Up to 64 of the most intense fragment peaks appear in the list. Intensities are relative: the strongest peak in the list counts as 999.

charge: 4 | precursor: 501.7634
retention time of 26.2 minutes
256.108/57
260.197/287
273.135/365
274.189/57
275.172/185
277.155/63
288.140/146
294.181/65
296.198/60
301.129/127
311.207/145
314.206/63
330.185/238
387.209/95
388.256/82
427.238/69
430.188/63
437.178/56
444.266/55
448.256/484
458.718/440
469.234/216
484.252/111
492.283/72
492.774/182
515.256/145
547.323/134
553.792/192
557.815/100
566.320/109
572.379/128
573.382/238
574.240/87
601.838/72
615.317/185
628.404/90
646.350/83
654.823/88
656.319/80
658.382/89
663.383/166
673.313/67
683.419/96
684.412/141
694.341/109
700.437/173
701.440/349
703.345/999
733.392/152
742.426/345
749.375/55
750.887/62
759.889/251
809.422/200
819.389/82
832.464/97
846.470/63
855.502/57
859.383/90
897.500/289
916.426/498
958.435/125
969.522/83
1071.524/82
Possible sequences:
- GVMVVLPSDHHVADVPGFK [high]
Modified residues: none; Chemical formula: C91H142N24O25S; Intensity explained: 37%; From protein: mannose-1-phosphate guanylyltransferase (MXAN_6501, Q1CY99); Position in protein: 105-123; Taxon: Myxococcus xanthus; Precursor neutral mass: 2003.024 Da; Stretches of unproven order: G1-M3, S8-D9, A13-D14, P16-G17, F18-K19
Peak assignments:
* 294.181 = y2
* 448.256 = y4
* 547.323 = y5
* 733.392 = y7
* 832.464 = y8
* 969.522 = y9
* 553.792 = y10++
* 654.823 = y12++
* 703.345 = y13++
* 469.234 = y13+++
* 759.889 = y14++
* 809.422 = y15++
* 288.140 = b3
* 387.209 = b4
* 277.155 = y2-NH3
* 694.341 = y13-H2O++
* 750.887 = y14-H2O++
* 330.185 = internal VMV
* 437.178 = internal PSDH
* 574.240 = internal PSDHH
Apparently also in the isolation window: NWQALIAGK [z=2] - y3 275.172, b2 301.129, y4 388.256, y6 572.379, y7 700.437

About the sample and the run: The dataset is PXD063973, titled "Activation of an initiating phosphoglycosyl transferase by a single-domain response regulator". Material from Myxococcus xanthus DK 1622 was analysed. Experimental condition: strain: DK1622 background; material: cells. The digesting enzyme was trypsin. Fragmentation by HCD; spectra measured on Orbitrap Exploris 480.